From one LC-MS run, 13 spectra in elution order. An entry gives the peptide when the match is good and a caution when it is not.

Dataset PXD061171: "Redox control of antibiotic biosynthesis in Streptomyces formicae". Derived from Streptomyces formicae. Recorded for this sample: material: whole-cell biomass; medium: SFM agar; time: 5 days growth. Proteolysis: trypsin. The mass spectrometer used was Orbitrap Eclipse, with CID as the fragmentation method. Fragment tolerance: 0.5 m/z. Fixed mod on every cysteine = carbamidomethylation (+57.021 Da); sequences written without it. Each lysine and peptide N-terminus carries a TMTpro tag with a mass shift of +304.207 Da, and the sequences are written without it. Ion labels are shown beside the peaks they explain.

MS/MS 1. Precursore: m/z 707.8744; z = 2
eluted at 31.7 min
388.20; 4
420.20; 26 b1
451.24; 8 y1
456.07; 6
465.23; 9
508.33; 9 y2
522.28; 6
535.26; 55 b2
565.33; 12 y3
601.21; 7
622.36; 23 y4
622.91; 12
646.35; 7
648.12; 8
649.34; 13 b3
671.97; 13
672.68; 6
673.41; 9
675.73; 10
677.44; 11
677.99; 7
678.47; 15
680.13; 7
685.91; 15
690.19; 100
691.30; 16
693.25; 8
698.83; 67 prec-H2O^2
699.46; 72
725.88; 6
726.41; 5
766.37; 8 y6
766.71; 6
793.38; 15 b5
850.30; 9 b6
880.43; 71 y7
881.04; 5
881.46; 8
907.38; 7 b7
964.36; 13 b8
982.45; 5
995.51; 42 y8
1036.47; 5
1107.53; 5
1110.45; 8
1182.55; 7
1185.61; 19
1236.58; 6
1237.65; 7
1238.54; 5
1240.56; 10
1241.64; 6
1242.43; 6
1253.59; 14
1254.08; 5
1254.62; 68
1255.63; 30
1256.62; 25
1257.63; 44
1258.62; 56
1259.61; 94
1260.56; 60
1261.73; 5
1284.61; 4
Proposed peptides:
1. DDNGSGGGK (99%)
PTMs: only the fixed ones | Theoretical neutral mass: 1413.7345 Da | Intensity explained: 30% | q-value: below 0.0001 | Residues whose order the peaks leave open: G4-S5

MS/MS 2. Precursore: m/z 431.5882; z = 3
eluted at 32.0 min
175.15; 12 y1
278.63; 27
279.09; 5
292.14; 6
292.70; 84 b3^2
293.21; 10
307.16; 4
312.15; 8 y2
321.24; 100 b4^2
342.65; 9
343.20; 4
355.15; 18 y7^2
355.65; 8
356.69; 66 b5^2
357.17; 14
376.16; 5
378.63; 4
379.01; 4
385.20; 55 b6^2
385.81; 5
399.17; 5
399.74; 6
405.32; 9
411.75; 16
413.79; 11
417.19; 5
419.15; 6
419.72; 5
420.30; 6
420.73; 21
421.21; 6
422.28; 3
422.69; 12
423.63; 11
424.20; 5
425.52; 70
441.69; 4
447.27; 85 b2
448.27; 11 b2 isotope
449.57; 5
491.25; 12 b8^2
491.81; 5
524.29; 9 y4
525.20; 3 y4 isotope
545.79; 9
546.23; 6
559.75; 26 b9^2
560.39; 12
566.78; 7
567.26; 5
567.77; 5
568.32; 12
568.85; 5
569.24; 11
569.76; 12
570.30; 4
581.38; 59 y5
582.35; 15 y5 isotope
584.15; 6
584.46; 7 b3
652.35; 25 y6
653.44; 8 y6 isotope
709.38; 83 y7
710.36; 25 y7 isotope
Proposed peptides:
1. AAHGAGVLHR (99%)
PTMs: only the fixed ones | Theoretical neutral mass: 1291.7434 Da | Intensity explained: 63% | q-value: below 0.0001 | Residues whose order the peaks leave open: A1-A2, V7-L8

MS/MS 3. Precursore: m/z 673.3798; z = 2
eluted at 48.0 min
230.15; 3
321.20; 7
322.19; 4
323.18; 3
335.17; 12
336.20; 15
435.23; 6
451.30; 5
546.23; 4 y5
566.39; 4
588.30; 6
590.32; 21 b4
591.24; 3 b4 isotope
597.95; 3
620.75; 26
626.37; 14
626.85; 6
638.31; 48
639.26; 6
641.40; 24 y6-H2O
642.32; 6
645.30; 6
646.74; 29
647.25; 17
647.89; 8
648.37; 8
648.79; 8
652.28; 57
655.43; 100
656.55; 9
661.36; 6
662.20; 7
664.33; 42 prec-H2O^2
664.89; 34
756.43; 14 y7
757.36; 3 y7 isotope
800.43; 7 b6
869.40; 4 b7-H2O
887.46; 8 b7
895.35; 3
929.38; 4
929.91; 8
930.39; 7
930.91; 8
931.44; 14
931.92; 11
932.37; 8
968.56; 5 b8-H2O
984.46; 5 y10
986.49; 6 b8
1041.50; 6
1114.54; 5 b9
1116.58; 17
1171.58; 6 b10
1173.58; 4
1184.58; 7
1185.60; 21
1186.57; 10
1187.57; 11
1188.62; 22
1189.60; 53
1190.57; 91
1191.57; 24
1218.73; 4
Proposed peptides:
1. GGGNPLSVQGR (99%)
PTMs: only the fixed ones | Theoretical neutral mass: 1344.7435 Da | Intensity explained: 16% | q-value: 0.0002 | Residues whose order the peaks leave open: G2-N4, P5-L6

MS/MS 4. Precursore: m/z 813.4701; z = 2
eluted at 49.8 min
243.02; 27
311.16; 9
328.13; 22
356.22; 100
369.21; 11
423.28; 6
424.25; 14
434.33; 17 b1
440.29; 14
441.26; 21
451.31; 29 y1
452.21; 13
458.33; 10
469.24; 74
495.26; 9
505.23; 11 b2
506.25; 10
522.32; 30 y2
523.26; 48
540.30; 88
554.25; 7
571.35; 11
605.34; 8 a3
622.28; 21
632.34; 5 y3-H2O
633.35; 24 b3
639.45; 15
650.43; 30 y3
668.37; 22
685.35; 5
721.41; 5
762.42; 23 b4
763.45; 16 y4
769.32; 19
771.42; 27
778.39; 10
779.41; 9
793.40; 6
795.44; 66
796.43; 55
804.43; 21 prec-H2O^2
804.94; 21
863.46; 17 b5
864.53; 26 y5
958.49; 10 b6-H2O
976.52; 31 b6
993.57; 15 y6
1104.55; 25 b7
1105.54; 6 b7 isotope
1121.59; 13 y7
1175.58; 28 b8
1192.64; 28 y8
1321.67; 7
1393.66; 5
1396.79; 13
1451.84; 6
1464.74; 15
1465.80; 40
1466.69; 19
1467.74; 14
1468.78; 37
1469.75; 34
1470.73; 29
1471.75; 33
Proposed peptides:
1. EAQETIQAK (99%)
PTMs: only the fixed ones | Theoretical neutral mass: 1624.9281 Da | Intensity explained: 29% | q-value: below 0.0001 | Residues whose order the peaks leave open: none

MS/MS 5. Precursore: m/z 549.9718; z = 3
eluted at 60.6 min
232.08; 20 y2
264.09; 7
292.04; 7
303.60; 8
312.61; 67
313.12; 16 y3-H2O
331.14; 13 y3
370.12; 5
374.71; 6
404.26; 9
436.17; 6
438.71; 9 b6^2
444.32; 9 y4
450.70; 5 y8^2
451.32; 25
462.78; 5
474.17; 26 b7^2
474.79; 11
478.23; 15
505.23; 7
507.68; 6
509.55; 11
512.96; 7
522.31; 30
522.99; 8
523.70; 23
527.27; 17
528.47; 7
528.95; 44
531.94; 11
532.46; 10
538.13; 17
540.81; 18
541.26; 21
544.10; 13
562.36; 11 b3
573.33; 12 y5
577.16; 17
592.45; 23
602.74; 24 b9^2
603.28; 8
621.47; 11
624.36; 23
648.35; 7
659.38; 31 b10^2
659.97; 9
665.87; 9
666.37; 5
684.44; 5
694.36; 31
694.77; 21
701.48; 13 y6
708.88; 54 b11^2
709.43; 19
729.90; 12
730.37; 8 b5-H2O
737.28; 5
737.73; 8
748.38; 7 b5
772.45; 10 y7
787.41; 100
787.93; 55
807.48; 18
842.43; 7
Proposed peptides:
1. ASVGEQAQELVGR (90%)
PTMs: only the fixed ones | Theoretical neutral mass: 1646.8912 Da | Intensity explained: 25% | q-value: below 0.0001 | Residues whose order the peaks leave open: A1-V3, G4-E5, G12-R13

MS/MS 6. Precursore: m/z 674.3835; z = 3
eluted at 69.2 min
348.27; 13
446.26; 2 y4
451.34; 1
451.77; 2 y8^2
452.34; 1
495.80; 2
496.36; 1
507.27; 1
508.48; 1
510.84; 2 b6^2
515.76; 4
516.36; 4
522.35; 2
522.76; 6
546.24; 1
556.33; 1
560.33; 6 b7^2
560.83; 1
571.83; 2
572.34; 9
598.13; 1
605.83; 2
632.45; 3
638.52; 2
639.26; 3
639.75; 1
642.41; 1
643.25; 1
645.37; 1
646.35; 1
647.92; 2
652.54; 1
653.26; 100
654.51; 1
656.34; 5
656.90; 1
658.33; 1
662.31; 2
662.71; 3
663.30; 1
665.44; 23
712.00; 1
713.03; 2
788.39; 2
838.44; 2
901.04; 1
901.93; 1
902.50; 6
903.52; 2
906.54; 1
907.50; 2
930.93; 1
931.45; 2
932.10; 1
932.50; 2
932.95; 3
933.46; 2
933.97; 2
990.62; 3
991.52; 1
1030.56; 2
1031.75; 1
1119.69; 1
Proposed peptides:
1. IREESTVPVIM[Oxidation]LSAR (90%)
PTMs: oxidation on M11 | Theoretical neutral mass: 2020.1312 Da | Intensity explained: 5% | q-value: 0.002 | Residues whose order the peaks leave open: I1-T6, P8-M11, L12-R15

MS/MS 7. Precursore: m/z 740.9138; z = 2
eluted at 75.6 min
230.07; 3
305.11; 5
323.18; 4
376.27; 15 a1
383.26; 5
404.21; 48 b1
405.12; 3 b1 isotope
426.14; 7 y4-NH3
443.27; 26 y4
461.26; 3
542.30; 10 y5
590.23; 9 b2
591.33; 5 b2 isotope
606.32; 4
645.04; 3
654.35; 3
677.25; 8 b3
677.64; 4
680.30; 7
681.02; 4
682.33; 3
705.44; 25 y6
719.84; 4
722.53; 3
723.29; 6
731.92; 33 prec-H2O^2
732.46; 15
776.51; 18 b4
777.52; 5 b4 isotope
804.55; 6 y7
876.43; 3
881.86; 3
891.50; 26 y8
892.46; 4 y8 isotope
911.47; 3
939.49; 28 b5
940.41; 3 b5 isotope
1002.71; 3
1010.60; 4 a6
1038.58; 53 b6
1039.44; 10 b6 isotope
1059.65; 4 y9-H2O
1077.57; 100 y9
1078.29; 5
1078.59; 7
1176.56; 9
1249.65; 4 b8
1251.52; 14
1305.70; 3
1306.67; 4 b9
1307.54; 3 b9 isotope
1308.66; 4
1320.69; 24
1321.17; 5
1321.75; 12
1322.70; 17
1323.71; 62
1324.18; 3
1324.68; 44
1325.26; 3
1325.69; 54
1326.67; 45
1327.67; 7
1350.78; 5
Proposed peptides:
1. VWSVYVPNGR (99%)
PTMs: only the fixed ones | Theoretical neutral mass: 1479.8159 Da | Intensity explained: 53% | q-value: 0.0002 | Residues whose order the peaks leave open: P7-N8

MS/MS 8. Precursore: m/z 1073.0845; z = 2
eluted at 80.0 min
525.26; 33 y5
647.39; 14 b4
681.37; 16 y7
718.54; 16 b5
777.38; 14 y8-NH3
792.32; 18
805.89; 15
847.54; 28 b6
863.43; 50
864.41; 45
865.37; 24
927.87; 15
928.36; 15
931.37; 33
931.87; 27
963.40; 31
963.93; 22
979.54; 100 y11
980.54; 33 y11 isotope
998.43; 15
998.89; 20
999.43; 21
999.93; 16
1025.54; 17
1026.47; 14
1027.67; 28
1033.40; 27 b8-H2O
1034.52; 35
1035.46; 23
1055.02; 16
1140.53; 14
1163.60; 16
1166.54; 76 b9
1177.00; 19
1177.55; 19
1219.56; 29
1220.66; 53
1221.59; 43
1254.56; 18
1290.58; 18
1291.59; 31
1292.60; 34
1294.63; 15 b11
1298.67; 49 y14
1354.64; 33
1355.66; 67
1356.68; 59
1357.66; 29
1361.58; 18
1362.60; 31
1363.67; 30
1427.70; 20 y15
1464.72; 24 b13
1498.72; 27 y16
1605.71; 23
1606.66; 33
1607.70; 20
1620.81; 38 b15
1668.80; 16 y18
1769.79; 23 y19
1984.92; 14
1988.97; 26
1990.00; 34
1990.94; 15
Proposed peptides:
1. ATGLAEGFDGAGIGVPGPVR (90%)
PTMs: only the fixed ones | Theoretical neutral mass: 2144.1551 Da | Intensity explained: 32% | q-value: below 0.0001 | Residues whose order the peaks leave open: G3-L4, G7-D9, G10-A11, G12-I13, G14-V15, P16-R20

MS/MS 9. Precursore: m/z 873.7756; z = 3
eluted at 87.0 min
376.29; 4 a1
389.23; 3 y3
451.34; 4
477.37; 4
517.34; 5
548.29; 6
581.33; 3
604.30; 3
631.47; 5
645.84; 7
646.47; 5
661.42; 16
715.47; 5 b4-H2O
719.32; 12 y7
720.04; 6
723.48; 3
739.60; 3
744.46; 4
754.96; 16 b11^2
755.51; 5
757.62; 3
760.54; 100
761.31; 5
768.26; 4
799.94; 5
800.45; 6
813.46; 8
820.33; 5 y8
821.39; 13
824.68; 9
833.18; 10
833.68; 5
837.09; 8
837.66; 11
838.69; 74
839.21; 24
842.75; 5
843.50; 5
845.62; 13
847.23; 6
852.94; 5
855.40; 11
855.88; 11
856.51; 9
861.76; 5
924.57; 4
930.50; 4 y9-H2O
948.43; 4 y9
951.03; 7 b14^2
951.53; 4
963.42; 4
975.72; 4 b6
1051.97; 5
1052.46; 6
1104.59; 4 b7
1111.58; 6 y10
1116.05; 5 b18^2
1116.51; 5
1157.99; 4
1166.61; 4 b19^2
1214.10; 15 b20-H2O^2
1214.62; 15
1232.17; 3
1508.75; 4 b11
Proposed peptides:
1. VIDTLEEGEFAYQTDSGATIR (90%)
PTMs: only the fixed ones | Theoretical neutral mass: 2618.3036 Da | Intensity explained: 17% | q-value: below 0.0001 | Residues whose order the peaks leave open: V1-E6, G8-A11, D15-A18, I20-R21

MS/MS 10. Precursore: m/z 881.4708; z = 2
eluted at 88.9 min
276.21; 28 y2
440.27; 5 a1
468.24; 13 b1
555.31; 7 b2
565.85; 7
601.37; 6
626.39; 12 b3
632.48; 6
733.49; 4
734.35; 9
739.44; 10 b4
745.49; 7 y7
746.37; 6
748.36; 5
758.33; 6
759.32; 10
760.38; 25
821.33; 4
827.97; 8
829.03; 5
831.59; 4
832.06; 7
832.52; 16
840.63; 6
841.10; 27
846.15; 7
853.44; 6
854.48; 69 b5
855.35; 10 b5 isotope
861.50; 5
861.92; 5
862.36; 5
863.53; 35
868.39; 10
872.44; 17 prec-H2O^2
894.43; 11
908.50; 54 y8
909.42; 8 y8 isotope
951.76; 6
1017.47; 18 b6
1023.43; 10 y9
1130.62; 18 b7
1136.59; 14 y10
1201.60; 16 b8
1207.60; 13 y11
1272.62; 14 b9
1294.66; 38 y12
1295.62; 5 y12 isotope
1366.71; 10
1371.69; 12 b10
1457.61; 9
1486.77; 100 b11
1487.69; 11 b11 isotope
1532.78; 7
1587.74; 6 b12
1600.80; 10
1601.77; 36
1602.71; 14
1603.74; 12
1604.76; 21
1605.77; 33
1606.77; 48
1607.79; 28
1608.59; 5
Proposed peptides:
1. YSALDYLAAVDTR (99%)
PTMs: only the fixed ones | Theoretical neutral mass: 1760.9270 Da | Intensity explained: 52% | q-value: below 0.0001 | Residues whose order the peaks leave open: none

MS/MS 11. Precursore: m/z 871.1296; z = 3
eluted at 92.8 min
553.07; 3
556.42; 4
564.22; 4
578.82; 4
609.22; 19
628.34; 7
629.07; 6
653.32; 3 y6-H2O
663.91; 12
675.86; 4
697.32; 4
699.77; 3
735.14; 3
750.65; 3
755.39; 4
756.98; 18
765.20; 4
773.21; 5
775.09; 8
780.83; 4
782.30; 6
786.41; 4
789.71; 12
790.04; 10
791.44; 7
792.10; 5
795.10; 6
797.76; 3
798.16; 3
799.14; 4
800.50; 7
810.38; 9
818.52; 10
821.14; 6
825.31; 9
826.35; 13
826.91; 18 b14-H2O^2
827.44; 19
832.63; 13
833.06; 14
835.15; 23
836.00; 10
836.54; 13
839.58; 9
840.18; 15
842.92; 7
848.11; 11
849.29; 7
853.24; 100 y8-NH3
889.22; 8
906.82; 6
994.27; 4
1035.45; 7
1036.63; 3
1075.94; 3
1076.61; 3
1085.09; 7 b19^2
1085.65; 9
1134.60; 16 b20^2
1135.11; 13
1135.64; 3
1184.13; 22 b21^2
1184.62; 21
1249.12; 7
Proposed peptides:
1. NVPLDAELVAGDTAAAQEVVVEP (60%)

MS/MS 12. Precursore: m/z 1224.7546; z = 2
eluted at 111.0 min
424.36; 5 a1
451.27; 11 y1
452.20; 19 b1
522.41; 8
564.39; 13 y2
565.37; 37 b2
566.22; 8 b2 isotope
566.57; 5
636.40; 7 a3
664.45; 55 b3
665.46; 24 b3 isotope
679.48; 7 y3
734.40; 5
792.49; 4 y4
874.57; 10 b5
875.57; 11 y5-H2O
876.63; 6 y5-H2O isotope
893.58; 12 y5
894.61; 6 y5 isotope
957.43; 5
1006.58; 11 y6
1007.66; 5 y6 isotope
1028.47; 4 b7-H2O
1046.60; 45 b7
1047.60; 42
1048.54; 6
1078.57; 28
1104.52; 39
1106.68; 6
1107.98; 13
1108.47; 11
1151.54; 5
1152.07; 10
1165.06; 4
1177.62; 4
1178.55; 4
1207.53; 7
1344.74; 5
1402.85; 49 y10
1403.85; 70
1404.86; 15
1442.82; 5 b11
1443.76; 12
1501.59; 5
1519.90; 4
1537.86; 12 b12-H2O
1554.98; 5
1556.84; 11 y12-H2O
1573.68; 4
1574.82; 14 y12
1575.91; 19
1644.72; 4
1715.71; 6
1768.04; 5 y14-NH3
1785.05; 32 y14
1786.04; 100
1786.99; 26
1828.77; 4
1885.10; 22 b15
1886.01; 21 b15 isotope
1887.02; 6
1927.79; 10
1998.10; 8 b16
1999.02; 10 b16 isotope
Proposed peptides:
1. FIVPIGDPSLVLTLDIK (99%)
PTMs: only the fixed ones | Theoretical neutral mass: 2447.4900 Da | Intensity explained: 49% | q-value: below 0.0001 | Residues whose order the peaks leave open: P4-I5, G6-D7, P8-V11

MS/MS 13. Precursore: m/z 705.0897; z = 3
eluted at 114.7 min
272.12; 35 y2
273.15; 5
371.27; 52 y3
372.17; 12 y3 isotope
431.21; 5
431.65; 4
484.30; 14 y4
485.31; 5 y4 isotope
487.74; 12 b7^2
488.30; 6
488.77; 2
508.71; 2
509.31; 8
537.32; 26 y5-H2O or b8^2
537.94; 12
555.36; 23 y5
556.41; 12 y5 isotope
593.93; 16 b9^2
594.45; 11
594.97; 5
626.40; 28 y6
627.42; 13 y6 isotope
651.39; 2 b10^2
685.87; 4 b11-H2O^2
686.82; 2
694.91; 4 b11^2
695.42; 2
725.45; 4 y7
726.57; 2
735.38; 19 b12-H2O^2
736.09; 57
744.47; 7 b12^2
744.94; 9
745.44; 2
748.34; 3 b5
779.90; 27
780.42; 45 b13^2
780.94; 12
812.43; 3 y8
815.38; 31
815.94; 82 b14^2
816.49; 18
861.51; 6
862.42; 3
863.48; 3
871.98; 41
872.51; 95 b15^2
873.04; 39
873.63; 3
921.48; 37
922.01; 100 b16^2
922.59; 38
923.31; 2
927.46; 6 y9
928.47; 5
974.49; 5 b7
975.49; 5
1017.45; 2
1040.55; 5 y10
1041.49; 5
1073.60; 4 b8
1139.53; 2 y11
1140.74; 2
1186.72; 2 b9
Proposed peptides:
1. SGALDLIVIDSVAALVPR (90%)
PTMs: only the fixed ones | Theoretical neutral mass: 2112.2479 Da | Intensity explained: 61% | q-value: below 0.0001 | Residues whose order the peaks leave open: S1-D5, P17-R18